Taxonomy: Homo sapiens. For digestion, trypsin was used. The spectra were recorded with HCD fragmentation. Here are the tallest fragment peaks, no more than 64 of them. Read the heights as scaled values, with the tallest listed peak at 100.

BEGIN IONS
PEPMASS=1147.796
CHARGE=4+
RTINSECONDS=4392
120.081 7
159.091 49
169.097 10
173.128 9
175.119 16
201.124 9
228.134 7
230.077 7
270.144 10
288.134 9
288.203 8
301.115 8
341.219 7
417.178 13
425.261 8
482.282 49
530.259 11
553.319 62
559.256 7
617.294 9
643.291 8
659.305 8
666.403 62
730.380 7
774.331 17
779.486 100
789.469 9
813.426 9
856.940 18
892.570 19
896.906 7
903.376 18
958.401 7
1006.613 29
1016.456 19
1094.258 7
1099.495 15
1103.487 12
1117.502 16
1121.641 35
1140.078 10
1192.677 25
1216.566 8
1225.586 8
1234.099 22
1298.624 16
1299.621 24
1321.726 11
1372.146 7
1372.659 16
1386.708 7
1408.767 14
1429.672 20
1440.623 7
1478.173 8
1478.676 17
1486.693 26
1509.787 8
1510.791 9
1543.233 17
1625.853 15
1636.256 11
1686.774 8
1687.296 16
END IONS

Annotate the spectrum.
imm(F): 120.081
imm(W): 159.091
int. PA: 169.097
a2: 173.128
y1: 175.119
b2: 201.124
int. NI: 228.134
int. DN: 230.077
int. PAT: 270.144
int. TW: 288.134
y2: 288.203
int. ADN: 301.115
int. NIL: 341.219
int. PATM[+15.9949]: 417.178
y3: 425.261
y4: 482.282
int. EITW: 530.259
y5: 553.319
b6: 617.294
int. PATM[+15.9949]LE: 659.305
y6: 666.403
b7: 730.380
y7: 779.486
y8: 892.570
y9: 1006.613
b10: 1103.487
y10: 1121.641
y11: 1192.677
b11: 1216.566
y22-17(2+): 1225.586
y22(2+): 1234.099
y23(2+): 1298.624
b12-18: 1299.621
y12: 1321.726
y24(2+): 1372.146
y24(2+) 13C: 1372.659
y26-17(2+): 1478.173
y26-17(2+) 13C: 1478.676
y26(2+): 1486.693
y14: 1509.787
y14 13C: 1510.791
y27(2+): 1543.233
y28(2+): 1636.256

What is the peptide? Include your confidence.
- ISPATM[+15.9949]LEDEITWLDNFEPNRTAEC[+57.0215]ETSEADNILLAGHLR	very strong

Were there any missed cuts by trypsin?
1, after R21.

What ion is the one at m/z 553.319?
The peak at m/z 553.319 is assigned to y5, which represents the last 5 residues (AGHLR), charge 1+.

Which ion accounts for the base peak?
The ion at m/z 779.486 is y7, corresponding to the last 7 residues (LLAGHLR), charge 1+.

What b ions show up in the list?
b2, b6, b7, b10 and b11.